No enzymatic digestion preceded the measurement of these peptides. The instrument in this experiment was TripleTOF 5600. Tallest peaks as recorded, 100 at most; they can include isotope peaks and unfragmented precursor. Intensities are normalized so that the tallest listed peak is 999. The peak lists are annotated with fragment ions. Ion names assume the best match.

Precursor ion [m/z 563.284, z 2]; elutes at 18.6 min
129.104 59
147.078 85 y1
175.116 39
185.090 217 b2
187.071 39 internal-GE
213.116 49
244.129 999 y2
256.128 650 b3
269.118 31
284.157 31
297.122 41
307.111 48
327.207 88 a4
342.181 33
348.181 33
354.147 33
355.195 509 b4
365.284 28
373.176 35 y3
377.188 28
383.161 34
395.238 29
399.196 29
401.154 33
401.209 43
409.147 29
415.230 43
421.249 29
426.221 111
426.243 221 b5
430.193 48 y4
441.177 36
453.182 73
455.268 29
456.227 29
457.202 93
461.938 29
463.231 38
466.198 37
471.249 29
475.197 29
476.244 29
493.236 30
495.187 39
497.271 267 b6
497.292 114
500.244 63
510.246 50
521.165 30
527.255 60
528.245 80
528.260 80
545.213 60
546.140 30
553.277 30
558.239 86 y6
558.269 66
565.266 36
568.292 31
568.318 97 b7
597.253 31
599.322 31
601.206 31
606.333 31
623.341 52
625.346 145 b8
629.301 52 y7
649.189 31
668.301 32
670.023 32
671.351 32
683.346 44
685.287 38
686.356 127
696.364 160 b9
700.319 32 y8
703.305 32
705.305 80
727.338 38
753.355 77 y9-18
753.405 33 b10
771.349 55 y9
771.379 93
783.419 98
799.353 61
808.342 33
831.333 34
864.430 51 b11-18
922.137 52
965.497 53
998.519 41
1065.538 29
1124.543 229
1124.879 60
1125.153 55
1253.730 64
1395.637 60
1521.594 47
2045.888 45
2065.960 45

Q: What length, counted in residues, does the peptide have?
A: A total of 13 residues.

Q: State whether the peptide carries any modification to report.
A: Yes. Reportable: acetylation on the N-terminus.

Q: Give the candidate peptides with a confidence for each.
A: [Acetyl]-AAAVAAAGAGEPQ (high, 99%)

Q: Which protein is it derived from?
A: Mitochondrial import receptor subunit TOM22 homolog (TOMM22, Q9NS69), residues 2 to 14.